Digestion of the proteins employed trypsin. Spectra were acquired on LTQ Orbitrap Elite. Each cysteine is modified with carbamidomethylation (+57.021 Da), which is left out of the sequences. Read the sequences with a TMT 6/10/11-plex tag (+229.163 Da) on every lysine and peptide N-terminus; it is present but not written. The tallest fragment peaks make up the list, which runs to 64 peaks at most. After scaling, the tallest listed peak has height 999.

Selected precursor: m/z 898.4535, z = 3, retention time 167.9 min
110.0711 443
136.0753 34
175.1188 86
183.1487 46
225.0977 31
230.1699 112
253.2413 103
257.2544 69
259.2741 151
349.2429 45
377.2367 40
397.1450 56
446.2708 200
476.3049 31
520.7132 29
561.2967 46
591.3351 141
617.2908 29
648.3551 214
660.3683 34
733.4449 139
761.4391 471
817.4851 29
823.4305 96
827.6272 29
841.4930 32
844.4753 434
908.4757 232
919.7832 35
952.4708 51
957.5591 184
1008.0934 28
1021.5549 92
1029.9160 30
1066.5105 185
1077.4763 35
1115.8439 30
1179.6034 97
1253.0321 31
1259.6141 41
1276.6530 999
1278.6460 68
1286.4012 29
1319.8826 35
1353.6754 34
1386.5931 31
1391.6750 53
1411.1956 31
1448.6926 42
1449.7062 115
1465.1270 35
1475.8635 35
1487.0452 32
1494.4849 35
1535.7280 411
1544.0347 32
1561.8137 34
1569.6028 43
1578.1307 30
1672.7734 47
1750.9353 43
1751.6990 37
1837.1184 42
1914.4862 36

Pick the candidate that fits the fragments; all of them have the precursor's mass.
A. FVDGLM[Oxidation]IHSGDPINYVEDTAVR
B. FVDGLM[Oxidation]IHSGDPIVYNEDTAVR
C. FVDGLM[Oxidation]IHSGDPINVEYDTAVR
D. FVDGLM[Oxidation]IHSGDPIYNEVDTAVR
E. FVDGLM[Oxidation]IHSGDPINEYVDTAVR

Result: E, FVDGLM[Oxidation]IHSGDPINEYVDTAVR. Matched b and y ion counts: 18 for A, 17 for B, 18 for C, 18 for D and 20 for E.

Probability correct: 0.99
Labelled peaks: 1276.65 = y11; 761.44 = b5; 110.07 = immonium H; 844.48 = b6-CH4SO; 1535.73 = y14; 908.48 = b6; 648.36 = b4; 446.27 = y4; 1066.51 = y9; 957.56 = b7-CH4SO; 591.34 = b3; 733.44 = a5; 230.17 = cleaved tag; 1179.60 = y10; 823.43 = y7; 1021.55 = b7; 175.12 = y1; 397.15 = internal HSGD; 1391.68 = y12; 952.47 = y8; 1672.77 = y15; 561.30 = y5; 349.24 = a1; 1448.69 = y13; 1259.61 = y11-NH3; 377.24 = b1; 136.08 = immonium Y; 660.37 = y6; 225.10 = internal HS; 476.30 = b2; 617.29 = internal PINEY